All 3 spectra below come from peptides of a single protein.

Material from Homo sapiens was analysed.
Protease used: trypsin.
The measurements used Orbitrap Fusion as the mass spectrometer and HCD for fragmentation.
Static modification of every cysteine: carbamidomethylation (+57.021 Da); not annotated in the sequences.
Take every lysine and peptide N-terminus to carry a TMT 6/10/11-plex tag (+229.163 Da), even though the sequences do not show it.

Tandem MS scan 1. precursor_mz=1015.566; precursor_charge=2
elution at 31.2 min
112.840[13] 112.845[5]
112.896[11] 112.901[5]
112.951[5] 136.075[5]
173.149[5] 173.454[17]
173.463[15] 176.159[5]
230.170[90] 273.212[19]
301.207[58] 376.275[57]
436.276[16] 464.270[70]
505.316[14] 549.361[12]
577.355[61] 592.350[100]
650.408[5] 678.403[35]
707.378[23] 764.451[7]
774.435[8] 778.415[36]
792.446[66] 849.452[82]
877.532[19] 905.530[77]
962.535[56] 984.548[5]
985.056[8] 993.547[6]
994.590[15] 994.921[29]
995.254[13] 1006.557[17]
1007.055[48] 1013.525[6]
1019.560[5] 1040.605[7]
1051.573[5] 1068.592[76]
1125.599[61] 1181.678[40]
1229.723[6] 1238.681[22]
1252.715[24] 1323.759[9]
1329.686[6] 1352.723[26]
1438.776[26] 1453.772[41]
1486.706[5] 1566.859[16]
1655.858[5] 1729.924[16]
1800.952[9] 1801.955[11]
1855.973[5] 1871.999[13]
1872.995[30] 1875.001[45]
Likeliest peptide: AYLTNLYIAADSEK
Confidence: very strong
Other possibilities: n/a
Peak assignments: y1 (376.275), y2 (505.316), y3 (592.350), y4 (707.378), y5 (778.415), y6 (849.452), y7 (962.535), y8 (1125.599), y9 (1238.681), y10 (1352.723), y11 (1453.772), y12 (1566.859), y13 (1729.924), b1 (301.207), b2 (464.270), b3 (577.355), b4 (678.403), b5 (792.446), b6 (905.530), b7 (1068.592), b8 (1181.678), b9 (1252.715), b10 (1323.759), b11 (1438.776), b5-H2O (774.435), b7-NH3 (1051.573), a1 (273.212), a2 (436.276), a3 (549.361), a4 (650.408), a5 (764.451), a6 (877.532), prec-H2O^2+ (1006.557), prec-NH3^2+ (1007.055), imm Y (136.075), whole tag (230.170)

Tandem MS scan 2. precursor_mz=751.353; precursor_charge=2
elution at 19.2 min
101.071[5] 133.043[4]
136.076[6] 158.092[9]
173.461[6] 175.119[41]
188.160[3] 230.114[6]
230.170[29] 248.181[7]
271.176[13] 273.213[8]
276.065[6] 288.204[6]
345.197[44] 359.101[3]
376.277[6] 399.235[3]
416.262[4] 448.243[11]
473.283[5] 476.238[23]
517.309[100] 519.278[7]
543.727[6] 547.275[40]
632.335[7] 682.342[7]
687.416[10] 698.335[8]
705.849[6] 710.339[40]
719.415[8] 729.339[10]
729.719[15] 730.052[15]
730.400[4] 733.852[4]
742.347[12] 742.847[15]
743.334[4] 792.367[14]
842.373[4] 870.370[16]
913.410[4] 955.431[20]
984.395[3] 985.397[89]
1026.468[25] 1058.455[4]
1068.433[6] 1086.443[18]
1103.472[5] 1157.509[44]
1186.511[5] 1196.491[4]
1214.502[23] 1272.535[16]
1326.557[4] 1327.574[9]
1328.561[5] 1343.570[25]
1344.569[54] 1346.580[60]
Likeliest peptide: DMAYCDTQLR
Confidence: very strong
Other possibilities: n/a
Peak assignments: y1 (175.119), y2 (288.204), y3 (416.262), y4 (517.309), y5 (632.335), y6 (792.367), y7 (955.431), y8 (1026.468), y9 (1157.509), b1 (345.197), b2 (476.238), b3 (547.275), b4 (710.339), b5 (870.370), b6 (985.397), b7 (1086.443), b8 (1214.502), y1-NH3 (158.092), y2-NH3 (271.176), y3-NH3 (399.235), b7-H2O (1068.433), b8-H2O (1196.491), a2 (448.243), a3 (519.278), a4 (682.342), a5 (842.373), a7 (1058.455), a8 (1186.511), prec-H2O^2+ (742.347), prec-NH3^2+ (742.847), TQ internal (230.114), CD internal (276.065), imm Q (101.071), imm C(cam) (133.043), imm Y (136.076), whole tag (230.170)

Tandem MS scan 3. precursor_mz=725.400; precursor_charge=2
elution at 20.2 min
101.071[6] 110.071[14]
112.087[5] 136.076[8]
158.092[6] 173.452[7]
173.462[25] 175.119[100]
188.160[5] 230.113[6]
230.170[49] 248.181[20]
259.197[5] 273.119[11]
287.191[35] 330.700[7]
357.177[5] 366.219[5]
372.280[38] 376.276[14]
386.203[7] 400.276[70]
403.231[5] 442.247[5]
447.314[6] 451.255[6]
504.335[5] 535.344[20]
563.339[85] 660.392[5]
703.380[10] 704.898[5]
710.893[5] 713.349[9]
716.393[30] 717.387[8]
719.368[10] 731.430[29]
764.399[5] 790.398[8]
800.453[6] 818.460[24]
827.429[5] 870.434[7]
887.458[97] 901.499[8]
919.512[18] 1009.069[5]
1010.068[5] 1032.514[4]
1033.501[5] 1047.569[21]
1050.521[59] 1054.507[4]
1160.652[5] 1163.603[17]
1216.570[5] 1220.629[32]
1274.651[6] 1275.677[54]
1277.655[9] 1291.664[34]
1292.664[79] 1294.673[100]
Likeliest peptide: GIYPASTQLDR
Confidence: very strong
Other possibilities: n/a
Peak assignments: y1 (175.119), y3 (403.231), y6 (719.368), y7 (790.398), y8 (887.458), y9 (1050.521), y10 (1163.603), b1 (287.191), b2 (400.276), b3 (563.339), b4 (660.392), b5 (731.430), b6 (818.460), b7 (919.512), b8 (1047.569), b9 (1160.652), b10 (1275.677), y1-NH3 (158.092), y2-NH3 (273.119), y3-NH3 (386.203), y8-NH3 (870.434), y9-H2O (1032.514), y9-NH3 (1033.501), b6-H2O (800.453), b7-H2O (901.499), a1 (259.197), a2 (372.280), a3 (535.344), prec-H2O^2+ (716.393), TQ internal (230.113), QLD internal (357.177), imm Q (101.071), imm R-NH3 (112.087), imm Y (136.076), whole tag (230.170)

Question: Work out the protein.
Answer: Cytosolic 5'-nucleotidase 1B (NT5C1B, Q96P26).

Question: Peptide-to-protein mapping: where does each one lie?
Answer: GIYPASTQLDR (251-261), AYLTNLYIAADSEK (421-434), DMAYCDTQLR (454-463).

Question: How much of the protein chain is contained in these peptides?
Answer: The peptides include 35 of the 610 residues of the protein (6%).